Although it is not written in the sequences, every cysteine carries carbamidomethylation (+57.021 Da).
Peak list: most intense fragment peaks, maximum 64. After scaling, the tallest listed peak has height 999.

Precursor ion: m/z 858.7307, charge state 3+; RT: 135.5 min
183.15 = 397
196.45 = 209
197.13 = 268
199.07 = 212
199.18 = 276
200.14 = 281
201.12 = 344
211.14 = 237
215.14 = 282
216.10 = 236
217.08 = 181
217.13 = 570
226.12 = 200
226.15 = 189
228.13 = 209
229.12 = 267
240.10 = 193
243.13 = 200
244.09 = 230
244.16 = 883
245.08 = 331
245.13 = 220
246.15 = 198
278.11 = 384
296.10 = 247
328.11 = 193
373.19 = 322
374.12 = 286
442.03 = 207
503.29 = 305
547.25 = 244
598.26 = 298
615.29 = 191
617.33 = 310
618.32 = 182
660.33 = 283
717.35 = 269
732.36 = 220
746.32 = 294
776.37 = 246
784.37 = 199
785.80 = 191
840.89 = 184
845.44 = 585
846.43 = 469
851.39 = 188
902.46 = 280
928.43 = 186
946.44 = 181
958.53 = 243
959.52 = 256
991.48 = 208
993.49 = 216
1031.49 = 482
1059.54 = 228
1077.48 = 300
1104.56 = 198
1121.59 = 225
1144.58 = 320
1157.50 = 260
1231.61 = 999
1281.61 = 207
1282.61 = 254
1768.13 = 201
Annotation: 217.13 (a2+), 245.13 (b2+), 373.19 (b3+), 503.29 (y5+), 598.26 (b5-NH3+), 615.29 (b5+), 617.33 (y6+), 732.36 (y7+), 746.32 (b6+), 845.44 (y8+), 928.43 (b8-H2O+), 946.44 (b8+), 958.53 (y9+), 1077.48 (b9+), 1104.56 (y10-NH3+), 1121.59 (y10+), 1281.61 (y11+), 1282.61 (y11+ 13C)
Match: PFQQNMLSMSECYILDNGGNKK
Certainty: near certain
PTMs: only the fixed ones | Chemical formula: C109H172N30O36S3 | Specificity: one end was not made by the enzyme | Residues the ladder does not order: P1-F2, Q4-N5, L7-S8, S10-E11, G18-K22

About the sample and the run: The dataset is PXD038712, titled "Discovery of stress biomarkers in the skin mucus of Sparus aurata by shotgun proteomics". In terms of species, the sample is from Sparus aurata. Conditions of this sample: material: skin mucus; treatment: hypoxia. Proteolysis: trypsin. MS/MS acquired on Q Exactive.